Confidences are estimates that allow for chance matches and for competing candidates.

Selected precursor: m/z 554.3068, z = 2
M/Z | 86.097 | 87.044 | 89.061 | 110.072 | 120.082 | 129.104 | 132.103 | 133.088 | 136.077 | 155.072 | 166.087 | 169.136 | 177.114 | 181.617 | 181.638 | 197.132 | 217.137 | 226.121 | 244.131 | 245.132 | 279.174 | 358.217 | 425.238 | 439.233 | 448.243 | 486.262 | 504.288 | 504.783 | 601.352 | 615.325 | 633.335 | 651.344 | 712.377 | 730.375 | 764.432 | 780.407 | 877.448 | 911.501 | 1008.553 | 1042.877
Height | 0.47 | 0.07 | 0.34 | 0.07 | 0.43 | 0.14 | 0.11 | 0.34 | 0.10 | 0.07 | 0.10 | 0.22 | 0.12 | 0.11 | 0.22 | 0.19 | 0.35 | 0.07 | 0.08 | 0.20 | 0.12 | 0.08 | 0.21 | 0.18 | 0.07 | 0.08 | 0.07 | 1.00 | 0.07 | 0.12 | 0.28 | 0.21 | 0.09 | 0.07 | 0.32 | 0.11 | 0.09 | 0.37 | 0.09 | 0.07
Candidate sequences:
  VPFLDKEFL - weak
  VPFLDKEFI - weak
The I/L forms fit the peaks equally well.
Neutral mass: 1106.599 Da
Matched peaks (first sequence):
* 86.10 = L/I immonium
* 120.08 = F immonium
* 132.10 = y1
* 169.14 = a2
* 197.13 = b2
* 217.14 = int PF-28
* 244.13 = int DK
* 245.13 = int PF
* 279.17 = y2
* 358.22 = int PFL
* 486.26 = int LDKE
* 504.29 = int FLDK
* 504.78 = y8^2
* 633.34 = y5-18
* 651.34 = y5
* 764.43 = y6
* 911.50 = y7
* 1008.55 = y8

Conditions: Sample organism: Arabidopsis thaliana. Conditions of this sample: genotype: DCS2 overexpression (YFP tag); treatment: immunoprecipitation bait DCS2 (YFP tag). Enzyme: trypsin. The fragmentation method was HCD, and the measurements were made on Orbitrap Fusion.